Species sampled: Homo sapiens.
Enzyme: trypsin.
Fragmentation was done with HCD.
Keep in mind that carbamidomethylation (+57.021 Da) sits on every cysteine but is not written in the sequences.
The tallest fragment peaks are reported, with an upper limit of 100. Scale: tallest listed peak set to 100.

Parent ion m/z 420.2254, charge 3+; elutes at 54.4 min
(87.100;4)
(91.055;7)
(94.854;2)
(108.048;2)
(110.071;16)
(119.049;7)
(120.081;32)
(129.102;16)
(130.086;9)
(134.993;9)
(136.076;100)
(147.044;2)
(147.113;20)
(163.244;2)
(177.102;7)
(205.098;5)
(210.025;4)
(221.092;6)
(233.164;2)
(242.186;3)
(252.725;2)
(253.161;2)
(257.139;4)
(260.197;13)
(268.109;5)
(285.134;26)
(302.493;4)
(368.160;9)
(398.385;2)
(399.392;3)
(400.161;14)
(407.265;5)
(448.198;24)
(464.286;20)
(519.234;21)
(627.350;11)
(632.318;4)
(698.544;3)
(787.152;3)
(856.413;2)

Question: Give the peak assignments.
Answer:
* 110.071 = immonium H
* 120.081 = immonium F
* 129.102 = y1-H2O
* 130.086 = y1-NH3
* 136.076 = immonium Y
* 147.113 = y1
* 177.102 = int. GF-CO
* 205.098 = int. GF
* 221.092 = int. YG
* 242.186 = y2-H2O
* 257.139 = a2
* 260.197 = y2
* 285.134 = b2
* 368.160 = int. YGF
* 407.265 = y3
* 448.198 = b3
* 464.286 = y4
* 519.234 = b4
* 627.350 = y5
* 632.318 = b5

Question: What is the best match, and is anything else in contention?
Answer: FHYAIYGFLK
Est. probability: 99%
Next best: none